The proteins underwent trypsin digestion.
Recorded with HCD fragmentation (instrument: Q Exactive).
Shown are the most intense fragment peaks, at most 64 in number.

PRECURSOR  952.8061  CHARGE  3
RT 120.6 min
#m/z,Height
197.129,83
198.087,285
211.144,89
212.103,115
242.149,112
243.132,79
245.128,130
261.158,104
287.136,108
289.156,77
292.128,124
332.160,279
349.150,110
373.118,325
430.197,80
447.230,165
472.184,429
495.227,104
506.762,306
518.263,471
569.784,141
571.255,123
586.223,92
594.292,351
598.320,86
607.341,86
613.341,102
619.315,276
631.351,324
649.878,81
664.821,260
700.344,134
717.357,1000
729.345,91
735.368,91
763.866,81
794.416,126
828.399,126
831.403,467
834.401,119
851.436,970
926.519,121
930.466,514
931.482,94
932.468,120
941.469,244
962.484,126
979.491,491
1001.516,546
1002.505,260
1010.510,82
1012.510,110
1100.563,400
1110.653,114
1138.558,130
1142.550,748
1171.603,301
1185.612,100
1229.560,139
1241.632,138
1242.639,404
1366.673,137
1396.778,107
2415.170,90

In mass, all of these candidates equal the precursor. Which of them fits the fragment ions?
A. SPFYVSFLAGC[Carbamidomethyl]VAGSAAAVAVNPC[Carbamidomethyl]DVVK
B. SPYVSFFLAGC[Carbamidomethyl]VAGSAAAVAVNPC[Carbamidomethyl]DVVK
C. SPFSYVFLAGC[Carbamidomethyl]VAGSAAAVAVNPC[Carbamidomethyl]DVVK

Best fit: A
Compare the matched b and y ions: 14 for A, 12 for B and 12 for C.

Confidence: secure, 99%
Assigned peaks: {"int(LAG)": 242.149, "int(AGSA)": 287.136, "b3": 332.160, "int(PC[Carbamidomethyl]D)": 373.118, "int(PC[Carbamidomethyl]DV)": 472.184, "b4": 495.227, "int(PC[Carbamidomethyl]DVV)": 571.255, "b5": 594.292, "y6-NH3": 700.344, "y6": 717.357, "b7": 828.399, "y7": 831.403, "y8": 930.466, "b8": 941.469, "y9": 1001.516, "b9": 1012.510, "y10": 1100.563, "y11": 1171.603, "b11": 1229.560, "y12": 1242.639}